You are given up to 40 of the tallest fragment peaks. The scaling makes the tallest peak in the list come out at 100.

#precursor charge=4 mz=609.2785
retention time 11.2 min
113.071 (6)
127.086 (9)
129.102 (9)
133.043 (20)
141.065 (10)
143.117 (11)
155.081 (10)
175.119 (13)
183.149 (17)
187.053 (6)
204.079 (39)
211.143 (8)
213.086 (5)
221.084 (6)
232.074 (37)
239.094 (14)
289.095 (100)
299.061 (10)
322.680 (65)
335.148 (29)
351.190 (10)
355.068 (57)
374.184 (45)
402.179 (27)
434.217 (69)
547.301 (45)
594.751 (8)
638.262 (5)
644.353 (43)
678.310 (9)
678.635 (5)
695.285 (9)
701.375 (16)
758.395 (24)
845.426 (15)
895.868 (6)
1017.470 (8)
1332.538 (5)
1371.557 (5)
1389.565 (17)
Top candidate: C(cam)AGIPDSKKNAC(cam)N(deam)GDSGGPLVC(cam)R
Certainty: 80%
Runners-up: C(cam)AGIPDSKKN(deam)AC(cam)NGDSGGPLVC(cam)R - 15%
These differ only in where the modification sits.
Protein match: Kallikrein-7 (KLK7, P49862) | Location: 190-212 | Species: Homo sapiens
Peak labels (top candidate): {"y1": 175.119, "y2": 335.148, "y3": 434.217, "y4": 547.301, "y5": 644.353, "y5²⁺": 322.680, "y6": 701.375, "y6²⁺": 351.190, "y7": 758.395, "y8": 845.426, "y10": 1017.470, "y19³⁺": 678.310, "b2": 232.074, "b3": 289.095, "b4": 402.179, "b18²⁺": 895.868, "y12-NH3²⁺": 638.262, "a1": 133.043, "a2": 204.079, "a4": 374.184, "int. GP-CO": 127.086, "int. GP": 155.081, "int. IP-CO": 183.149, "int. IP": 211.143, "int. PD": 213.086}

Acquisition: Biological source: Homo sapiens. Ion dissociation was performed by HCD.